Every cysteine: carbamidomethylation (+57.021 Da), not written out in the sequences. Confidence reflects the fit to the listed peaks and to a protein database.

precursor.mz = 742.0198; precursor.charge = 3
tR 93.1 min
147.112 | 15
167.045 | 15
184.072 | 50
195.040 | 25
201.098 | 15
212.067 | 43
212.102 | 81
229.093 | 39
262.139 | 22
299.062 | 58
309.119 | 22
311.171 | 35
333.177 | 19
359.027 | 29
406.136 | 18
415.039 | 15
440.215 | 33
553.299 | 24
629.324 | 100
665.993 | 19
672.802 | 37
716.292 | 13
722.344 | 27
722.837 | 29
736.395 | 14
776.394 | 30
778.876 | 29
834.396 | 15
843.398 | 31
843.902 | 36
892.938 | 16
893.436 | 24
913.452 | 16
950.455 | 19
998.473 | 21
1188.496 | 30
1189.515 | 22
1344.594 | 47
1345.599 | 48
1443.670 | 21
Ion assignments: 147.11 (y1); 201.10 (a2); 212.07 (b2-NH3); 212.10 (internal-NP); 229.09 (b2); 262.14 (y2); 309.12 (b3-NH3); 311.17 (internal-PNV); 333.18 (y3); 440.22 (internal-PNVE); 553.30 (internal-PNVEL); 629.32 (y6); 665.99 (y18(3+)); 672.80 (y12(2+)); 722.34 (y13(2+)); 776.39 (y7); 778.88 (y14(2+)); 834.40 (y15-H2O(2+)); 843.40 (y15(2+)); 843.90 (y15(2+) isotope); 892.94 (y16(2+)); 893.44 (y16(2+) isotope); 913.45 (y8); 998.47 (y18(2+)); 1188.50 (y10); 1344.59 (y12); 1345.60 (y12 isotope); 1443.67 (y13)
Candidates, best first:
* NNPNVELVGVCDHFPAQADK 0.99
Modifications: only the fixed ones
Calculated mass: 2223.0379 Da
Precursor mass error: -0.1 ppm
Share of listed intensity explained: 74%
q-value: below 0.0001
Organism: Bdellovibrio bacteriovorus
Precursor neutral mass: 2223.038 Da

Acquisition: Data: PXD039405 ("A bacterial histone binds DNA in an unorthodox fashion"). Recorded for this sample: organism: Bdellovibrio bacteriovorus; material: cells; extract: whole cell extract; method: Q Exactive, HCD, 120 min gradient. Proteolysis was carried out with trypsin. For these spectra the fragmentation method was HCD.